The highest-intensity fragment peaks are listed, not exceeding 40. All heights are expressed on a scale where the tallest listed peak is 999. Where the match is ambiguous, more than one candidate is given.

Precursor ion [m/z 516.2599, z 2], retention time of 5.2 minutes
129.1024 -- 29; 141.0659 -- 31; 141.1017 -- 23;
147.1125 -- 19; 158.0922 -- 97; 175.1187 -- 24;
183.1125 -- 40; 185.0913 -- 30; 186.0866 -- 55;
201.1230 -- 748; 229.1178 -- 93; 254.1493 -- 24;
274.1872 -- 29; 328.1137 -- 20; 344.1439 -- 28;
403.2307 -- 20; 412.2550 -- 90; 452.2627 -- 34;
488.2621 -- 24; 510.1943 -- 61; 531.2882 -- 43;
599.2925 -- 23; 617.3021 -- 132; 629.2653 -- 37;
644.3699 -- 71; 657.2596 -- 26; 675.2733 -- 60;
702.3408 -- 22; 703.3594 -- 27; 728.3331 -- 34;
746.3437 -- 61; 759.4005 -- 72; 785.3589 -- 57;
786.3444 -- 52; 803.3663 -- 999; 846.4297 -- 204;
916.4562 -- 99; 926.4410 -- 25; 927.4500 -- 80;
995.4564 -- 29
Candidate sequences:
1) NASDLQEVR | near certain, 99%
Formula: C41H70N14O17 | Theoretical neutral mass: 1030.5043 Da | Explained intensity: 17% | Cleavages seen: 7 of 8 | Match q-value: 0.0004 | Observed mass: 1030.505 Da | Residues the ladder does not order: N1-A2
Labelled peaks: 158.0922: a2, 175.1187: y1, 186.0866: b2, 274.1872: y2, 403.2307: y3, 531.2882: y4, 644.3699: y5, 759.4005: y6, 846.4297: y7

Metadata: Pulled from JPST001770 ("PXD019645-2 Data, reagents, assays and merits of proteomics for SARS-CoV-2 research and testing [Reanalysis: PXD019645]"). The proteins underwent trypsin digestion. The experiment used Orbitrap Fusion Lumos as its mass spectrometer.